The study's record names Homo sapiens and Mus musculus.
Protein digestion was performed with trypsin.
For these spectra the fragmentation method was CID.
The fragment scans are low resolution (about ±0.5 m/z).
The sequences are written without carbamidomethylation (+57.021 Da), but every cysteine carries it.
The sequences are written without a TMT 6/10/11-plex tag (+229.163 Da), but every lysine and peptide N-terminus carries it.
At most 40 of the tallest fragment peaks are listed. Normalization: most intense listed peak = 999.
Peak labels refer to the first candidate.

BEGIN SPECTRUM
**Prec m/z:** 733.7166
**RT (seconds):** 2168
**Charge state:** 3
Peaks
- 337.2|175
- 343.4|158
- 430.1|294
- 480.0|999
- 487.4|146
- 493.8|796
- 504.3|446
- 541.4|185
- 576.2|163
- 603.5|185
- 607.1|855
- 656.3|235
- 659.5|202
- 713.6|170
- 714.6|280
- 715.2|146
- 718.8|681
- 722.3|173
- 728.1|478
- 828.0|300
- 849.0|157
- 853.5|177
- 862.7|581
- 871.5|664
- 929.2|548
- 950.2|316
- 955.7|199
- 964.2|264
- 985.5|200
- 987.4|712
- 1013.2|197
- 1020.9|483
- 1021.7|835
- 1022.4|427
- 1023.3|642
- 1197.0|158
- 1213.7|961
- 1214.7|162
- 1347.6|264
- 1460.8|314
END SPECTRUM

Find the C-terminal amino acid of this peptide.
Arginine, written R.

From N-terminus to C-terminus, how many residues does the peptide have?
17 residues.

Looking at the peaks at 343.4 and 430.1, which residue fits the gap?
Gap 86.7: serine (S), residue mass 87.0.

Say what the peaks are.
659.5 → y5
987.4 → y8 +TNL
1213.7 → y10 +PE
715.2 → y12(2+) +SE
929.2 → y16(2+)
343.4 → b1 +L
430.1 → b2 +S
337.2 → b4(2+) +SR
493.8 → b7(2+) +PSE
714.6 → b11(2+)
828.0 → b13(2+) +LN
871.5 → b14(2+) +S
1013.2 → b16(2+) +WP
656.3 → b4-17
862.7 → b14-18(2+)
955.7 → b15-18(2+)
607.1 → b9(2+) or y10(2+)
728.1 → prec-18(3+)
1214.7 → y10 isotope

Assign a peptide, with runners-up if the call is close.
LSSRPSEPETNLNSWPR
Match probability: 99%
Other candidates: -

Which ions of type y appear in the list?
y5, y8, y10, y12 and y16.

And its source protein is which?
Phosphatase and actin regulator 4 (Phactr4, Q501J7, Mus musculus), residues 544 to 560.